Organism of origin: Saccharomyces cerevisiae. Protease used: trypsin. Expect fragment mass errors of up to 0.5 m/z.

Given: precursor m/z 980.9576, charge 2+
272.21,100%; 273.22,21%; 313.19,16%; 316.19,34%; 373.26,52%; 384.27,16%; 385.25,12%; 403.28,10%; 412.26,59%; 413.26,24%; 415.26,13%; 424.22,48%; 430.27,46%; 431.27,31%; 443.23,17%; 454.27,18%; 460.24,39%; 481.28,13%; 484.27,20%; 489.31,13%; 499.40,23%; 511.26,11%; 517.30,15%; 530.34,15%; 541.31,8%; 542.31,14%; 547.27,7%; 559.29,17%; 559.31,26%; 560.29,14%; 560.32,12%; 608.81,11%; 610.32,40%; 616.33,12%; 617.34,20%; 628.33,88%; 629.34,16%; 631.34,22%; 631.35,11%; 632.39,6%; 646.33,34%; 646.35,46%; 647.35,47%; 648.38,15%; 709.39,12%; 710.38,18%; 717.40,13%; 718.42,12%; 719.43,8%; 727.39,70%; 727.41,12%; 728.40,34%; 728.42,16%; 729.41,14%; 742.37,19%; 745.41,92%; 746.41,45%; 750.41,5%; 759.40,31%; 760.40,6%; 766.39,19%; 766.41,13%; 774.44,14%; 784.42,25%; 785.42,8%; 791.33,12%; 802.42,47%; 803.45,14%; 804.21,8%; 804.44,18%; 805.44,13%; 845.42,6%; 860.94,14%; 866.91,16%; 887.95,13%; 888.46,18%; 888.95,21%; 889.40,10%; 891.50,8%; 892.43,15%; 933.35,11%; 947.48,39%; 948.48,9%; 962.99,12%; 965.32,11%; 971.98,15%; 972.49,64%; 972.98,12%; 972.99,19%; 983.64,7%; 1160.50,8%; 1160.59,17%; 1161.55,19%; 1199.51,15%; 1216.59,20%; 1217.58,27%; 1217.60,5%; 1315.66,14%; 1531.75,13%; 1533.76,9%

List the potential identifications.
SVGSVSEVGPDSTQEETPR [99%]

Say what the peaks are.
y2 = 272.21; b4-H2O = 313.19; y3 = 373.26; b5-H2O = 412.26; b5 = 430.27; y4-H2O = 484.27; a6 = 489.31; b6 = 517.30; y11++ = 608.81; b7-H2O = 628.33; b7-H2O iso1 = 629.34; y5 = 631.34; b7 = 646.35; a8 = 717.40; b8-H2O = 727.39; y6-NH3 = 742.37; b8 = 745.41; b8 iso1 = 746.41; y6 = 759.40; y6 iso1 = 760.40; y14++ = 766.39; a9 = 774.44; b9-H2O = 784.42; b9-H2O iso1 = 785.42; b9 = 802.42; b9 iso1 = 803.45; y17++ = 887.95; y8 = 947.48; y8 iso1 = 948.48; p-H2O++ = 971.98; y11-NH3 = 1199.51; y11 = 1216.59; y12 = 1315.66; y14 = 1531.75

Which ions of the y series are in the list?
y2, y3, y5, y6, y8, y11, y12, y14 and y17.

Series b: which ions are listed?
b5, b6, b7, b8 and b9.